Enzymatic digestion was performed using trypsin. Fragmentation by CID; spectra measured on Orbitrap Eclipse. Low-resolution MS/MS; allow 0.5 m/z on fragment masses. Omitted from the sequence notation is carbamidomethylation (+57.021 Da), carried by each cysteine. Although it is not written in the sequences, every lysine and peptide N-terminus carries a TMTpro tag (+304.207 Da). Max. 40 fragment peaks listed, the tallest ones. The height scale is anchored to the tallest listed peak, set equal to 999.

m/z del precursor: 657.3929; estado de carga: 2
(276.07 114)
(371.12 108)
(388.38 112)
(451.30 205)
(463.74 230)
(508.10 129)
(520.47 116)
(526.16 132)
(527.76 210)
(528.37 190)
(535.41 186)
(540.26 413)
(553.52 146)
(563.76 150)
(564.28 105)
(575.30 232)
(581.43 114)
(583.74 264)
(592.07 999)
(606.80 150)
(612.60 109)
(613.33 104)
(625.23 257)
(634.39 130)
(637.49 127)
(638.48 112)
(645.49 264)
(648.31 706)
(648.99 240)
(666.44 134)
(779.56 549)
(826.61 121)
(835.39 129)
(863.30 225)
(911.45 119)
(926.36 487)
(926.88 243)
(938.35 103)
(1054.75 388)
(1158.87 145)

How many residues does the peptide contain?
Its length is 8 residues.

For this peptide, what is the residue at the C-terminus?
Leucine or isoleucine, L/I.

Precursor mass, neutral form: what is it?
1312.771 Da, which is the difference m/z − 1.00728 multiplied by 2.

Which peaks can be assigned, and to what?
388.38	y3
535.41	y4 or b2-H2O
553.52	b2
666.44	b3
779.56	b4
926.36	b5
1054.75	b6

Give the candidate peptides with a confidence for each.
TFLLFQQL
Probability: 99%

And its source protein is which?
Signal transducer and activator of transcription 1 (Stat1, P42225), residues 305 to 312.